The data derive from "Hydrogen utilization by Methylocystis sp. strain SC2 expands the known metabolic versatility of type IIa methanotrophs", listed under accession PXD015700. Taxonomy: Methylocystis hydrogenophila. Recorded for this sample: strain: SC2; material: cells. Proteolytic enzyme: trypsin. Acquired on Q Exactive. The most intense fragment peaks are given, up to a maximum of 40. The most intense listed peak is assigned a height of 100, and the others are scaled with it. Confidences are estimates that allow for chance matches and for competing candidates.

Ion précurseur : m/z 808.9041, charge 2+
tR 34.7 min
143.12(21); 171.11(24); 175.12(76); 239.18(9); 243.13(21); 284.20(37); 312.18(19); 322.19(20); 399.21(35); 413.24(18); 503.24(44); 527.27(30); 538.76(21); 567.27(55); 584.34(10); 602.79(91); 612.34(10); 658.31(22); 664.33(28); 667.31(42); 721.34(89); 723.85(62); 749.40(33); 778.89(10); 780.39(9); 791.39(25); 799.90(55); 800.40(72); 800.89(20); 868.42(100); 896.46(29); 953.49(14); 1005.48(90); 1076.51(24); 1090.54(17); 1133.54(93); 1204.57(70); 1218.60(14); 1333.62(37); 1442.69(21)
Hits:
1) GLLEAGAHFGHQSHR: firm, 99%
Modifications: none | Molecular formula: C70H105N25O20 | Precursor mass error: -1.9 ppm | Share of listed intensity explained: 94% | Source protein: Small ribosomal subunit protein uS2 (rpsB, A0A3G8M3G0) | Protein positions: 10-24 | Neutral mass: 1615.794 Da
Ion assignments:
y1: 175.12
y2: 312.18
y3: 399.21
y4: 527.27
y5: 664.33
y6: 721.34
y7: 868.42
y8: 1005.48
y8^2+: 503.24
y9: 1076.51
y9^2+: 538.76
y10: 1133.54
y10^2+: 567.27
y11: 1204.57
y11^2+: 602.79
y12: 1333.62
y12^2+: 667.31
y13^2+: 723.85
y14^2+: 780.39
b2: 171.11
b3: 284.20
b4: 413.24
b7: 612.34
b8: 749.40
b9: 896.46
b10: 953.49
b11: 1090.54
b12: 1218.60
b14: 1442.69
y12-H2O^2+: 658.31
a2: 143.12
a7: 584.34
precursor-H2O^2+: 799.90
precursor-NH3^2+: 800.40
int. LE: 243.13